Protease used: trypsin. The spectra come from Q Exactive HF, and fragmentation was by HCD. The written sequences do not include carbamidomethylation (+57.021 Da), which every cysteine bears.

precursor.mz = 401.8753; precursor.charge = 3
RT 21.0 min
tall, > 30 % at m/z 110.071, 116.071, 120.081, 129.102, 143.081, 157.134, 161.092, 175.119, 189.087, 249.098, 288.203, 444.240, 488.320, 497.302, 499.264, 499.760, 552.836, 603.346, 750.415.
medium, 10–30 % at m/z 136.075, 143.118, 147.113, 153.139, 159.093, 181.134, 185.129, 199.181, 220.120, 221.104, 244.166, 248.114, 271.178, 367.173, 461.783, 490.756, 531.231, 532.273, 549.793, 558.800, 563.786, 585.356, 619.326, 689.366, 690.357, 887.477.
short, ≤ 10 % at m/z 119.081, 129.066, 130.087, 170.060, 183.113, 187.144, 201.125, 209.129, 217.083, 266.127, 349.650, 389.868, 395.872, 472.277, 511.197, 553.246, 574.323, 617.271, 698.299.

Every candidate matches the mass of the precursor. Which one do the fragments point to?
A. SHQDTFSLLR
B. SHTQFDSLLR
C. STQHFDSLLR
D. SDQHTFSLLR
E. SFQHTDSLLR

STQHFDSLLR, option C. Matches (b and y ions) = 4 for A, 6 for B, 8 for C, 4 for D and 5 for E.

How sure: near certain, 99%
Fragment ions:
- immonium H, 110.071
- immonium F, 120.081
- a2, 161.092
- y1, 175.119
- internal-SL-H2O, 183.113
- b2, 189.087
- internal-SL, 201.125
- internal-QH, 266.127
- y2-NH3, 271.178
- y2, 288.203
- b6-H2O^2, 349.650
- internal-TQH, 367.173
- precursor-H2O^3, 395.872
- y7^2, 444.240
- y4, 488.320
- y8-H2O^2, 499.264
- y8-NH3^2, 499.760
- y9-H2O^2, 549.793
- y5, 603.346
- y6, 750.415
- y7, 887.477